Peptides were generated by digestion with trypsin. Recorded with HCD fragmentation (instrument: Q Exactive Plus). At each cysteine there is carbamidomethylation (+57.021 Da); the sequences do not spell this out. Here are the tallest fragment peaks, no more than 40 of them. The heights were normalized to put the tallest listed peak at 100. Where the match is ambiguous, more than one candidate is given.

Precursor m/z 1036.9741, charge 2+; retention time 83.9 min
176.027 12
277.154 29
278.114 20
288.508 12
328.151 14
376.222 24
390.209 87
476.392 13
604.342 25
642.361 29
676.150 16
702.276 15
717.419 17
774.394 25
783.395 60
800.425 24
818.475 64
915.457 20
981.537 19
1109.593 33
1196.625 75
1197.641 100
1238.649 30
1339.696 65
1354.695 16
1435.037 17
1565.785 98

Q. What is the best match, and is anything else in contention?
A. DDYNPETEQYTLTISQR
Probability correct: 0.99
Lower-ranked matches: none in contention

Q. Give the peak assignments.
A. 278.114 -> internal YN | 328.151 -> internal PET | 390.209 -> y3 | 604.342 -> y5 | 717.419 -> y6 | 774.394 -> y13-H2O++ | 783.395 -> y13++ | 818.475 -> y7 | 981.537 -> y8 | 1109.593 -> y9 | 1238.649 -> y10 | 1339.696 -> y11 | 1565.785 -> y13

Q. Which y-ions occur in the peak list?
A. y3, y5, y6, y7, y8, y9, y10, y11 and y13.

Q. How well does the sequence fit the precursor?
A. theoretical_mz=1036.9740; error=+0.1 ppm.